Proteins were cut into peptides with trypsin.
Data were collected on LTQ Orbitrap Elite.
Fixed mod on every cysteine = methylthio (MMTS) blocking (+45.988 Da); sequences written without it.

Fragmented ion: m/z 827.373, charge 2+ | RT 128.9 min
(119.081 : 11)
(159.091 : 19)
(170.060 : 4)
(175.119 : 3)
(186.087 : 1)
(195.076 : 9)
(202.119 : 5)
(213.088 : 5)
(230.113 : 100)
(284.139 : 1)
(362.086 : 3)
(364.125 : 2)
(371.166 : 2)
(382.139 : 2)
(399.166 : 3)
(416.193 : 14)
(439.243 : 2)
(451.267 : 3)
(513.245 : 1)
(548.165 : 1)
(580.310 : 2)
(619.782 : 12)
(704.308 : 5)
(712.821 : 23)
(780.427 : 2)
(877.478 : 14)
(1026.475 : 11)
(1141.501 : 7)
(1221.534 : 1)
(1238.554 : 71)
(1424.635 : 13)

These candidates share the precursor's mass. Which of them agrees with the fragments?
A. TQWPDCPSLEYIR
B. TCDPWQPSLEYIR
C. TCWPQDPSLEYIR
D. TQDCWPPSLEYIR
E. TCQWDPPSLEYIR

Candidate A. Matched b and y ions by option: 15 for A, 6 for B, 6 for C, 9 for D and 6 for E.

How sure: 99%
Fragment ions:
175.119,y1
451.267,y3
580.310,y4
780.427,y6
877.478,y7
439.243,y7++
1026.475,y8
1141.501,y9
1238.554,y10
619.782,y10++
1424.635,y11
712.821,y11++
230.113,b2
416.193,b3
513.245,b4
1221.534,y10-NH3
704.308,y11-NH3++
213.088,b2-NH3
399.166,b3-NH3
202.119,a2
284.139,internal WP
362.086,internal PDC
548.165,internal WPDC
159.091,imm W